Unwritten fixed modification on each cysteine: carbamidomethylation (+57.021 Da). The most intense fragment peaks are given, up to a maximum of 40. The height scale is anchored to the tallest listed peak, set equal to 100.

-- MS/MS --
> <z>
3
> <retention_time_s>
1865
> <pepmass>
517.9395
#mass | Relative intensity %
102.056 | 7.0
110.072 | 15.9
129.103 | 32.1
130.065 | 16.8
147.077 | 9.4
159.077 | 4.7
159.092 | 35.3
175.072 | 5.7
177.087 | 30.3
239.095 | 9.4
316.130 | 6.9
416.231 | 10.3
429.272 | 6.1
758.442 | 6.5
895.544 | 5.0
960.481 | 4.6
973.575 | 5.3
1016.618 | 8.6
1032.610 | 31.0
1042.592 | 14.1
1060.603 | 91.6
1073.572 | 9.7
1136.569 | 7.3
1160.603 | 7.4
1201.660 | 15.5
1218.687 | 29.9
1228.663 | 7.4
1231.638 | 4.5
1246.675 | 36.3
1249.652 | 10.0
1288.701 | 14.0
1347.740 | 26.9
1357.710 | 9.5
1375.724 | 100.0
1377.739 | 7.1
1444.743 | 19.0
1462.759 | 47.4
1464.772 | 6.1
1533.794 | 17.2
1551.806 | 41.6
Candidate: SSKITHRIHWESA
Reliability: high
Also possible: none in contention
Molecular formula: C68H106N22O20
Calculated monoisotopic mass: 1550.7954 Da
Error: +0.8 ppm
Share of listed intensity explained: 75%
Bond coverage: 8 of 12
Species: Homo sapiens
Measured neutral mass: 1550.797 Da
Matched peaks:
* 102.056 = immonium E
* 110.072 = immonium H
* 147.077 = a2
* 159.077 = y2-H2O
* 159.092 = immonium W
* 175.072 = b2
* 177.087 = y2
* 316.130 = int WE
* 1032.610 = a9
* 1042.592 = b9-H2O
* 1060.603 = b9
* 1136.569 = y9
* 1218.687 = a10
* 1228.663 = b10-H2O
* 1231.638 = y10-H2O
* 1246.675 = b10
* 1249.652 = y10
* 1357.710 = b11-H2O
* 1375.724 = b11
* 1377.739 = y11
* 1444.743 = b12-H2O
* 1462.759 = b12
* 1464.772 = y12
* 1551.806 = parent

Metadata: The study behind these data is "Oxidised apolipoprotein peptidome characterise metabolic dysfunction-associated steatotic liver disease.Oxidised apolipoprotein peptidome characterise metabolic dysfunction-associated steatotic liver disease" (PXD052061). The specimen is from Homo sapiens. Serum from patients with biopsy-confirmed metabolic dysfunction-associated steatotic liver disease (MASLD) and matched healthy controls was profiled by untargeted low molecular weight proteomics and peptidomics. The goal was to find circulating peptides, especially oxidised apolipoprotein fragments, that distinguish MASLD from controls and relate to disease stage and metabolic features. Sample details: material: serum. The peptides went into the measurement without being digested by a protease. The spectra were recorded on Q Exactive.